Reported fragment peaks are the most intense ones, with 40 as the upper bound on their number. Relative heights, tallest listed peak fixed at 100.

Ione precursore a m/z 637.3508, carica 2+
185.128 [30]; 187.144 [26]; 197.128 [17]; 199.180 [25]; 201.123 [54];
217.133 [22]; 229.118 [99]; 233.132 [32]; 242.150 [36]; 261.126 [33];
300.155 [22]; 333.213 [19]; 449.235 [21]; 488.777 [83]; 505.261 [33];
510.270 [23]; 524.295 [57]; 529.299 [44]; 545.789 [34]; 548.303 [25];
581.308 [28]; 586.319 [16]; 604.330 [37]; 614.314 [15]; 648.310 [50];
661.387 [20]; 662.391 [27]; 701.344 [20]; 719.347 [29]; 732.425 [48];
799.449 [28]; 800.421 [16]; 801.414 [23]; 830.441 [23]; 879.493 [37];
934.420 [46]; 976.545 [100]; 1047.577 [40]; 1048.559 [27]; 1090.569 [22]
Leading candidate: LAAGYHIVSGGTK [0.60]
Labelled peaks:
449.24: y5
548.30: y6
661.39: y7
185.13: b2

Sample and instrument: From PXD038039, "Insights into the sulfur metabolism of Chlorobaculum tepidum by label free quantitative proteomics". Sample source (organism): Chlorobaculum tepidum TLS. The sample: material: whole cell lysate; time: 40 hours post incubation. Digestion was done with trypsin. Frag. method: HCD.